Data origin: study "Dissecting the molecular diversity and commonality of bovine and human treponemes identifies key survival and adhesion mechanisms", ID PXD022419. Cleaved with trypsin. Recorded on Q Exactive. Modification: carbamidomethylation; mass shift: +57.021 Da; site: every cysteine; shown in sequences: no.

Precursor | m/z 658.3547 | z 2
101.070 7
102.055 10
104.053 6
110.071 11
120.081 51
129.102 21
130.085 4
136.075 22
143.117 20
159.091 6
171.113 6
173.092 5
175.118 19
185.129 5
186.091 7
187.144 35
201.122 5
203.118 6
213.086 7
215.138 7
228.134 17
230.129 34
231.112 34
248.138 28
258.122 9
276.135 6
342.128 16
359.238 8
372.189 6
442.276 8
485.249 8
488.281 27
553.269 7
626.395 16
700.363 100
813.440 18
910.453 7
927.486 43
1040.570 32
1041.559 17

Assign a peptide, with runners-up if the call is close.
QFLNLPDEIAR
Confidence: near certain, 99%

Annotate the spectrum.
700.36,y(6)
120.08,imm. F
927.49,y(8)
1040.57,y(9)
248.14,a(2)
488.28,y(4)
175.12,y(1)
813.44,y(7)
228.13,internal LN
342.13,internal PDE
102.06,imm. E
258.12,b(2)-H2O
485.25,b(4)-H2O
359.24,y(3)
213.09,internal PD
101.07,a(1)
910.45,y(8)-NH3
372.19,b(3)-NH3
276.14,b(2)
185.13,internal IA